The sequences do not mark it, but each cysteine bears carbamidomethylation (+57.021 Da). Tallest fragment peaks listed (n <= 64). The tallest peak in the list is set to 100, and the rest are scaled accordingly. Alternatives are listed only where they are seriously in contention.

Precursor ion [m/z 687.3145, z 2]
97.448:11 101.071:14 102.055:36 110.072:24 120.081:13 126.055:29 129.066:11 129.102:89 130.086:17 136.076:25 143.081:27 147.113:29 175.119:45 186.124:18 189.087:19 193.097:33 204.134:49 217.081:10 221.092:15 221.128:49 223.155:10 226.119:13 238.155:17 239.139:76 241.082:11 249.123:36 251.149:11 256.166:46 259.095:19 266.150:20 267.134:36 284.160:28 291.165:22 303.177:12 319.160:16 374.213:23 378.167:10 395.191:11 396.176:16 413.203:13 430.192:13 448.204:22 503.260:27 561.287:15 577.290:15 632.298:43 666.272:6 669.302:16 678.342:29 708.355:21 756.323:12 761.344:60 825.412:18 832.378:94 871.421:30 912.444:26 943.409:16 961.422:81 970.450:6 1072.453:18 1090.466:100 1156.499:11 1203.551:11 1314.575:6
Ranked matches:
1. GDSDKYFIEDGK	almost certain
Modified residues: none
Monoisotopic mass: 1372.6147 Da
Mass error: -0.2 ppm
Taxon: Mus musculus
Measured neutral mass: 1372.614 Da
Peak assignments:
97.448 11 none
101.071 14 none
102.055 36 immonium E
110.072 24 none
120.081 13 immonium F
126.055 29 none
129.066 11 none
129.102 89 y1-H2O
130.086 17 y1-NH3
136.076 25 immonium Y
143.081 27 none
147.113 29 y1
175.119 45 none
186.124 18 y2-H2O
189.087 19 none
193.097 33 none
204.134 49 y2
217.081 10 none
221.092 15 none
221.128 49 none
223.155 10 none
226.119 13 none
238.155 17 none
239.139 76 none
241.082 11 none
249.123 36 none
251.149 11 none
256.166 46 none
259.095 19 none
266.150 20 none
267.134 36 none
284.160 28 none
291.165 22 none
303.177 12 none
319.160 16 y3
374.213 23 none
378.167 10 none
395.191 11 none
396.176 16 none
413.203 13 none
430.192 13 y4-H2O
448.204 22 y4
503.260 27 none
561.287 15 y5
577.290 15 none
632.298 43 none
666.272 6 b6
669.302 16 none
678.342 29 none
708.355 21 y6
756.323 12 none
761.344 60 none
825.412 18 none
832.378 94 none
871.421 30 y7
912.444 26 none
943.409 16 none
961.422 81 none
970.450 6 none
1072.453 18 none
1090.466 100 none
1156.499 11 none
1203.551 11 none
1314.575 6 none

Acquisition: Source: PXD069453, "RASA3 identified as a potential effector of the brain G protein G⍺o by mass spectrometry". Sample species: Mus musculus. The sample: material: whole brain lysate immunoprecipitate; treatment: anti-Gαo IP, GTPγS; dose: 100 µM nucleotide; extract: gel plug in-gel tryptic digest. enzyme=trypsin. The instrument in this experiment was Q Exactive Plus; ions were fragmented by HCD.